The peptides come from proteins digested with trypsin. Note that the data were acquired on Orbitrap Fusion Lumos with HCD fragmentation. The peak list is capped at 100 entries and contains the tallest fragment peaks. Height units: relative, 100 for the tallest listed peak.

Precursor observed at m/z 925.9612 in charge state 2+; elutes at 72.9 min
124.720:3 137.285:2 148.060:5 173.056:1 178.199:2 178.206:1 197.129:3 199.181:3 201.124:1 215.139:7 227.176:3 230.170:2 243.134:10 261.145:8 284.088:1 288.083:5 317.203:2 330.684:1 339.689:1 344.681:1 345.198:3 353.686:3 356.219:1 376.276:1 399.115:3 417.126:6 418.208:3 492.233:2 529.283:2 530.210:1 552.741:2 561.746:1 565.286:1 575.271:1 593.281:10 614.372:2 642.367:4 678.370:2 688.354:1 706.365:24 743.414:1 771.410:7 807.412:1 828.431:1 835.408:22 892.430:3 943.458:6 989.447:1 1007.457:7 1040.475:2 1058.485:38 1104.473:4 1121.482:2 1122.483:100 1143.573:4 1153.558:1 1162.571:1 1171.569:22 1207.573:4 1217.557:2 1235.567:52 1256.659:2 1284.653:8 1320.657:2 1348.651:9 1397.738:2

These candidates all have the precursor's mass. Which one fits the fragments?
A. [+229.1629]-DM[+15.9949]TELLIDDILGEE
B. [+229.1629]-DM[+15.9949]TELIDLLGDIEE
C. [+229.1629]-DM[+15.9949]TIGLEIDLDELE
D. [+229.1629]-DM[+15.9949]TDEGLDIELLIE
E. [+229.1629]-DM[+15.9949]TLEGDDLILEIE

E

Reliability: 0.99
Fragment ions: y1 = 148.06, y2 = 261.15, b1 = 345.20, b2 = 492.23, b3 = 593.28, b4 = 706.37, b5 = 835.41, b6 = 892.43, b7 = 1007.46, b8 = 1122.48, b9 = 1235.57, b10 = 1348.65, y2-H2O = 243.13, b3-CH4SO = 529.28, b3-H2O = 575.27, b4-CH4SO = 642.37, b4-H2O = 688.35, b5-CH4SO = 771.41, b6-CH4SO = 828.43, b7-CH4SO = 943.46, b7-H2O = 989.45, b8-CH4SO = 1058.49, b8-H2O = 1104.47, b9-CH4SO = 1171.57, b9-H2O = 1217.56, b10-CH4SO = 1284.65, b11-CH4SO = 1397.74, a1 = 317.20, a3 = 565.29, a4 = 678.37, a5 = 807.41, a9 = 1207.57, a10 = 1320.66, internal-GD = 173.06, internal-TL-H2O = 197.13, internal-LI-CO = 199.18, internal-TL = 215.14, internal-LI = 227.18, internal-GDD = 288.08, internal-ILE = 356.22, internal-EGDD = 417.13, tag ion = 230.17